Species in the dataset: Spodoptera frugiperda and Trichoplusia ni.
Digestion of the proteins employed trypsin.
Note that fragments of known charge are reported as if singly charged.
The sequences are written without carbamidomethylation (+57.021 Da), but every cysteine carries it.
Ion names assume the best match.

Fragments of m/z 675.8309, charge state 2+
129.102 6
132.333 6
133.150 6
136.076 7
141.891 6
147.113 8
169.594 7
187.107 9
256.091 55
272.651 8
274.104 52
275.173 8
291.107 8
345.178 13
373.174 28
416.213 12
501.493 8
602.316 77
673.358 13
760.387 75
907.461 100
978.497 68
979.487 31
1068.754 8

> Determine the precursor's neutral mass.
1349.647 Da, obtained as 2 × (m/z − 1.00728).

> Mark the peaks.
147.113: y1 +K; 275.173: y3 +AG; 602.316: y6 +PTE; 673.358: y7 +A; 760.387: y8 +S; 907.461: y9 +F; 978.497: y10 +A; 274.104: b3 +ASD; 373.174: b4 +V; 129.102: y1-H2O; 187.107: y2-NH3; 256.091: b3-H2O; 345.178: a4

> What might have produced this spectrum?
ASDVAFSAPTEAGK (prob. 0.99)